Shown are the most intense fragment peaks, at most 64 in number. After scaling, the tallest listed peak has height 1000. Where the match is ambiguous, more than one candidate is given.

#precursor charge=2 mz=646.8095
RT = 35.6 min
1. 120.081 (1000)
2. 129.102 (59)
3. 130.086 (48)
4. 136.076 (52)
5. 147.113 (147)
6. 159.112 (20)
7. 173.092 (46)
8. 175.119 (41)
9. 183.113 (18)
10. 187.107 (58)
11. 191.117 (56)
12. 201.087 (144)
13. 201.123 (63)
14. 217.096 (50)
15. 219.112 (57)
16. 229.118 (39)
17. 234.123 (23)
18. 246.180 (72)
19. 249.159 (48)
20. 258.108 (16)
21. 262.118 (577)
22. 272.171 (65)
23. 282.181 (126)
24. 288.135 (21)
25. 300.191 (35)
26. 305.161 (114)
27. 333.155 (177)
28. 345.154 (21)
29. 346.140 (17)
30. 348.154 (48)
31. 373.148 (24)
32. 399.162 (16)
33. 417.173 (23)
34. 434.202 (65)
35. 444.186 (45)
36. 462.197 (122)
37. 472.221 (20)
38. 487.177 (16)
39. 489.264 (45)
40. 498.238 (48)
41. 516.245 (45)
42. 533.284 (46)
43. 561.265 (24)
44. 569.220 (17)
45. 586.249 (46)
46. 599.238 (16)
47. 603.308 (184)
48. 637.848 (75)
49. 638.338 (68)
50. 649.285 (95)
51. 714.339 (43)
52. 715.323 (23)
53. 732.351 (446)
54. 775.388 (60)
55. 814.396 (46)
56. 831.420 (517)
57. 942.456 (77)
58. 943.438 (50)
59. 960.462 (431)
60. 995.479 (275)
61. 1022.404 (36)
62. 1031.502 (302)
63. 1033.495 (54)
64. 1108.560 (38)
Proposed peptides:
#1 GGFAEVENNEVK, 99%
Formula: C55H85N15O21; Monoisotopic mass: 1291.6044 Da; Precursor error: +0.0 ppm; Intensity explained: 77%; Protein's organism: Synechocystis sp.; Order taken from the database: G1-F3, N9-E10
Assigned peaks:
imm. F: 120.08
y1-H2O: 129.10
y1-NH3: 130.09
y1: 147.11
int AE-CO: 173.09
int FA-CO: 191.12
int AE: 201.09
int EV-CO: 201.12
int FA: 219.11
int EV: 229.12
a3: 234.12
y2: 246.18
b3: 262.12
a4: 305.16
b4: 333.16
int FAE: 348.15
a5: 434.20
b5-H2O: 444.19
b5: 462.20
y8-NH3++: 472.22
int ENNE: 487.18
y4: 489.26
b6: 561.27
y5: 603.31
y6-H2O: 714.34
y6-NH3: 715.32
y6: 732.35
y7-NH3: 814.40
y7: 831.42
y8-H2O: 942.46
y8-NH3: 943.44
y8: 960.46
y9: 1031.50

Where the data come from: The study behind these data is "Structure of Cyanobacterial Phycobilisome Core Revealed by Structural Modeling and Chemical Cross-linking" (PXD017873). Material from Synechocystis sp. PCC 6803 substr. GT-S was analysed. Conditions of this sample: treatment: BS3 chemical cross-linking. Enzyme: trypsin. MS instrument: Q Exactive HF.